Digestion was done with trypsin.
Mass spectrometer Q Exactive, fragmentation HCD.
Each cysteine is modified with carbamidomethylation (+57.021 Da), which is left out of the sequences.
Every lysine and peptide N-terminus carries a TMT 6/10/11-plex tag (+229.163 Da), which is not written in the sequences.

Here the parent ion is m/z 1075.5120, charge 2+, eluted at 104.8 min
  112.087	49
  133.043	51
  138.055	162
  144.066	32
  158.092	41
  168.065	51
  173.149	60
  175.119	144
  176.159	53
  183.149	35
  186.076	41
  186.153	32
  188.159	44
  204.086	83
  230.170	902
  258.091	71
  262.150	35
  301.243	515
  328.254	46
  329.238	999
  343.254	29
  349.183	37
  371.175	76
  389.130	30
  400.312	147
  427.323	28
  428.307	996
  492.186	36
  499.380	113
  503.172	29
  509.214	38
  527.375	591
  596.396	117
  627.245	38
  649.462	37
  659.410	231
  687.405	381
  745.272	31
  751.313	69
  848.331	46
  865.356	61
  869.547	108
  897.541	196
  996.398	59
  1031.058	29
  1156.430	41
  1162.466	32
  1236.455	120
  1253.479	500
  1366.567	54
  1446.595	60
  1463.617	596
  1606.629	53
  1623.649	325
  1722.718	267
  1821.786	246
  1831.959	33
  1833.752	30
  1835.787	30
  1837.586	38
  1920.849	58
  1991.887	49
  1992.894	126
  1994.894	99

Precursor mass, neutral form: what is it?
First m/z − 1.00728, then × 2: 2149.009 Da.

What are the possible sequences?
VVVCPLPCMNGGQCSSR
How sure: 99%

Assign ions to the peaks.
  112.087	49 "R-NH3 immonium"
  133.043	51 "C(cam) immonium"
  138.055	162 "none"
  144.066	32 "none"
  158.092	41 "y1-NH3"
  168.065	51 "none"
  173.149	60 "none"
  175.119	144 "y1"
  176.159	53 "none"
  183.149	35 "none"
  186.076	41 "none"
  186.153	32 "none"
  188.159	44 "none"
  204.086	83 "none"
  230.170	902 "intact tag"
  258.091	71 "internal CP"
  262.150	35 "y2"
  301.243	515 "a1"
  328.254	46 "none"
  329.238	999 "b1"
  343.254	29 "none"
  349.183	37 "y3"
  371.175	76 "internal CPL"
  389.130	30 "internal PCM"
  400.312	147 "a2"
  427.323	28 "none"
  428.307	996 "b2"
  492.186	36 "y4-NH3"
  499.380	113 "a3"
  503.172	29 "internal PCMN"
  509.214	38 "y4"
  527.375	591 "b3"
  596.396	117 "none"
  627.245	38 "y11++"
  649.462	37 "none"
  659.410	231 "a4"
  687.405	381 "b4"
  745.272	31 "none"
  751.313	69 "y7"
  848.331	46 "y8-NH3"
  865.356	61 "y8"
  869.547	108 "a6"
  897.541	196 "b6"
  996.398	59 "y9"
  1031.058	29 "none"
  1156.430	41 "y10"
  1162.466	32 "none"
  1236.455	120 "y11-NH3"
  1253.479	500 "y11"
  1366.567	54 "y12"
  1446.595	60 "y13-NH3"
  1463.617	596 "y13"
  1606.629	53 "y14-NH3"
  1623.649	325 "y14"
  1722.718	267 "y15"
  1821.786	246 "y16"
  1831.959	33 "none"
  1833.752	30 "none"
  1835.787	30 "none"
  1837.586	38 "none"
  1920.849	58 "none"
  1991.887	49 "none"
  1992.894	126 "none"
  1994.894	99 "none"

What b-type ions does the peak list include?
b1, b2, b3, b4 and b6.

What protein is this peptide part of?
Latent-transforming growth factor beta-binding protein 3 (Ltbp3, Q61810), residues 107 to 123.

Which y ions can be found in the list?
y1, y2, y3, y4, y7, y8, y9, y10, y11, y12, y13, y14, y15 and y16.

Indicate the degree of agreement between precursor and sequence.
Calculated m/z 1075.5125 implies an error of -0.4 ppm.